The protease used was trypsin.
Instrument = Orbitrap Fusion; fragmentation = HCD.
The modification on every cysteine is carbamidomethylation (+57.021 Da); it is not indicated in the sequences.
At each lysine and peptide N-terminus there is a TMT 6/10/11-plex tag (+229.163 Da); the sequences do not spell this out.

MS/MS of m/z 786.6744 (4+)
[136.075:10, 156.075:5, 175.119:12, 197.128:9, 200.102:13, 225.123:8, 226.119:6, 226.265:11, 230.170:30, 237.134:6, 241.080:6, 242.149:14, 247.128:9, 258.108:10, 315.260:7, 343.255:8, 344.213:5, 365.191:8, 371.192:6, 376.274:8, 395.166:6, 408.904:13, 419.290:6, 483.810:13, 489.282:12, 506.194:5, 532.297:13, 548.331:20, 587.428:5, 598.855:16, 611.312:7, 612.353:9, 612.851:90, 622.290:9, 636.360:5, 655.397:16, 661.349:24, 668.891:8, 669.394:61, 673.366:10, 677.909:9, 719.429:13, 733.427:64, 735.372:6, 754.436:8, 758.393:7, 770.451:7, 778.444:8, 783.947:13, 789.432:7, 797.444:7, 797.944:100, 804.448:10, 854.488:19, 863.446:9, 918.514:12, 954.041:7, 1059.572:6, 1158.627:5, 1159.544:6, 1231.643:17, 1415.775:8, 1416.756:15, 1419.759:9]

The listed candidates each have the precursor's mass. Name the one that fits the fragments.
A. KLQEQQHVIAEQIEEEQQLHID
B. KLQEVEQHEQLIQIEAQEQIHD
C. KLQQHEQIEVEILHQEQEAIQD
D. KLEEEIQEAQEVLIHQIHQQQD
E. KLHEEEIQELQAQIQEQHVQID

The answer is KLHEEEIQELQAQIQEQHVQID, option E. b and y ions matched: 2 for A, 2 for B, 1 for C, 1 for D and 17 for E.

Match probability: 99%
Peak assignments: 200.102: internal QA, 230.170: cleaved tag, 237.134: internal HV, 242.149: internal IQ, 247.128: y2, 258.108: internal QE, 365.191: internal QHV, 371.192: internal EIQ, 395.166: internal EQH, 408.904: b6+++, 419.290: b3++, 483.810: b4++, 489.282: b8+++, 532.297: b9+++, 548.331: b5++, 587.428: b1, 611.312: y5, 612.851: b6++, 636.360: b12+++, 669.394: b7++, 733.427: b8++, 789.432: b9-NH3++, 797.944: b9++, 854.488: b10++, 918.514: b11++, 954.041: b12++